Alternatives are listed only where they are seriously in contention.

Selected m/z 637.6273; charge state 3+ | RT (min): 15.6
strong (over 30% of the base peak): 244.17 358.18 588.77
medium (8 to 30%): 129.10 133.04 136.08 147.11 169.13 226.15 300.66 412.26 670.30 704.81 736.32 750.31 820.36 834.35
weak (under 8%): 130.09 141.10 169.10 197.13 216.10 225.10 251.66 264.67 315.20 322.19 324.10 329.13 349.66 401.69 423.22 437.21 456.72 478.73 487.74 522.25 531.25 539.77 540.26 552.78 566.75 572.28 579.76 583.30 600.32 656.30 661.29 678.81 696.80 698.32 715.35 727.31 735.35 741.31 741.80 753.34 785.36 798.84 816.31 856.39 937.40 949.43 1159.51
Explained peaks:
147.11,y(1) +K
244.17,y(2) +P
315.20,y(3) +A
412.26,y(4) +P
572.28,y(5) +C(+57.02)
735.35,y(6) +Y
937.40,y(8) +SD
600.32,b(5)
300.66,b(5)++
715.35,b(6) +D
358.18,b(6)++
401.69,b(7)++ +S
437.21,b(8)++ +A
487.74,b(9)++ +T
531.25,b(10)++ +S
588.77,b(11)++ +D
670.30,b(12)++ +Y
750.31,b(13)++ +C(+57.02)
798.84,b(14)++ +P
834.35,b(15)++ +A
129.10,y(1)-H2O
130.09,y(1)-NH3
226.15,y(2)-H2O
583.30,b(5)-NH3
698.32,b(6)-NH3
349.66,b(6)-NH3++
785.36,b(7)-NH3
856.39,b(8)-NH3
478.73,b(9)-H2O++
522.25,b(10)-H2O++
1159.51,b(11)-NH3
579.76,b(11)-H2O++
661.29,b(12)-H2O++
741.31,b(13)-H2O++
741.80,b(13)-NH3++
141.10,int PA-CO
169.10,int PA
324.10,int YC(+57.02)
329.13,int C(+57.02)PA
133.04,imm(C(cam))
136.08,imm(Y)
Peptide matches:
  RRTADDSATSDYC(+57.02)PAPK (near certain, 99%)
Formula: C77H123N25O30S
Theoretical neutral mass: 1909.8588 Da
Cleavages seen: 12 of 16
Neutral mass: 1909.860 Da

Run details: Experimental condition: run type: standard. Ions fragmented via HCD. Origin: chemical peptide synthesis.